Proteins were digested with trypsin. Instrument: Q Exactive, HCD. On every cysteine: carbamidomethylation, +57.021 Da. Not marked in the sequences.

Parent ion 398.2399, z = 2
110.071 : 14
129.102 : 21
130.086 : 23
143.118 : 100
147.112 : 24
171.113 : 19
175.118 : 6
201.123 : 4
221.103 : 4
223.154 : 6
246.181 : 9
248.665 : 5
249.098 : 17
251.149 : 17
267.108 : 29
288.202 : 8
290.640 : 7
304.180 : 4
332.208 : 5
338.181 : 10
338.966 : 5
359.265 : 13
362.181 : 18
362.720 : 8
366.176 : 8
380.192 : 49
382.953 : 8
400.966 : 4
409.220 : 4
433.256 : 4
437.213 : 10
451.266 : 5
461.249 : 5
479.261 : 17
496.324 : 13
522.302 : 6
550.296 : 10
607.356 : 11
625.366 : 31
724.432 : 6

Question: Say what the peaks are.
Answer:
143.118 → a2
380.192 → EHL internal
625.366 → y5
267.108 → EH internal
147.112 → y1
130.086 → y1-17
129.102 → y1-18
171.113 → b2
362.181 → EHL-18 internal
251.149 → HL internal
479.261 → VEHL internal
249.098 → EH-18 internal
110.071 → Imm-H
496.324 → y4
359.265 → y3
607.356 → y5-18
550.296 → b5
437.213 → b4
246.181 → y2
366.176 → VEH internal
362.720 → y6^2
522.302 → a5
724.432 → y6
223.154 → HL-28 internal
248.665 → y4^2
409.220 → a4
304.180 → y5-18^2

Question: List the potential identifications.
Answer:
1) AVEHLVK (firm, 99%)